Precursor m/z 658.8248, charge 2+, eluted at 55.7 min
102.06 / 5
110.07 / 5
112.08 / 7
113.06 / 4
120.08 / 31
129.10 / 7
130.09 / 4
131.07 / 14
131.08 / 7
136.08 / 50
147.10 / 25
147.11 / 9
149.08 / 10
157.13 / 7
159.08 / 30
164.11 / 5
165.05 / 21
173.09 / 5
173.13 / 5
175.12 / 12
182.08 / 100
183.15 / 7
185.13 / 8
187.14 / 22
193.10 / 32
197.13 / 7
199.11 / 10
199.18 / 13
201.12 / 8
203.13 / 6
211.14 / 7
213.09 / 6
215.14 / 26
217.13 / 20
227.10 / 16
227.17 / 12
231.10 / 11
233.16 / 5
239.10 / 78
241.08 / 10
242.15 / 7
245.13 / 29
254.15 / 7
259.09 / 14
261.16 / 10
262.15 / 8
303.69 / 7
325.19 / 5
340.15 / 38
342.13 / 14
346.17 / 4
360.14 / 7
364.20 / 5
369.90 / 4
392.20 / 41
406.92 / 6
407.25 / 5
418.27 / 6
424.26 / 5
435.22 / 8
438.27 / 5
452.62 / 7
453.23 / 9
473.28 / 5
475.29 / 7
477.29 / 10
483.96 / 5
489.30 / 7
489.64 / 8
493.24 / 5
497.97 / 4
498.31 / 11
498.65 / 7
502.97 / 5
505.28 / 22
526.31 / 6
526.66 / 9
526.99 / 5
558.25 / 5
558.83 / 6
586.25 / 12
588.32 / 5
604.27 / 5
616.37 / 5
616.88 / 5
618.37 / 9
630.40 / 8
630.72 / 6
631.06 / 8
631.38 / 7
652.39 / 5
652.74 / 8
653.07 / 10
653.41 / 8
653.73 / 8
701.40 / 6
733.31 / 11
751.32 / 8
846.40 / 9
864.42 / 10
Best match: EETPFFLLTGY
How sure: confident
PTMs: none | Chemical formula: C64H89N11O19 | Precursor mass error: +1.1 ppm | Share of listed intensity explained: 42% | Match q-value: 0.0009 | Protein: Desmoglein-2 (DSG2, Q14126) | Specificity: one end was not made by the enzyme | Residues the ladder does not order: P4-L7
Peak identities: 182.08: y1 | 239.10: y2 | 136.08: Y immonium | 392.20: internal-PFF | 340.15: y3 | 120.08: F immonium | 505.28: internal-PFFL | 342.13: b3-H2O | 259.09: b2 | 586.25: b5-H2O | 231.10: a2 | 733.31: b6-H2O | 864.42: b7 | 241.08: b2-H2O | 453.23: y4 | 846.40: b7-H2O | 435.22: y4-H2O | 360.14: b3 | 475.29: internal-FLLT | 493.24: internal-TPFF | 102.06: a1 | 346.17: internal-TPF

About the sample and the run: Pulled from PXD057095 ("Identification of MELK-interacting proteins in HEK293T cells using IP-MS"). The specimen is from Homo sapiens. Recorded for this sample: strain: HEK293T; material: cell lysate; extract: anti-FLAG immunoprecipitate, 3×FLAG peptide eluate; time: 48 h after transfection. Proteolysis was carried out with trypsin. Acquired on Q Exactive HF with HCD.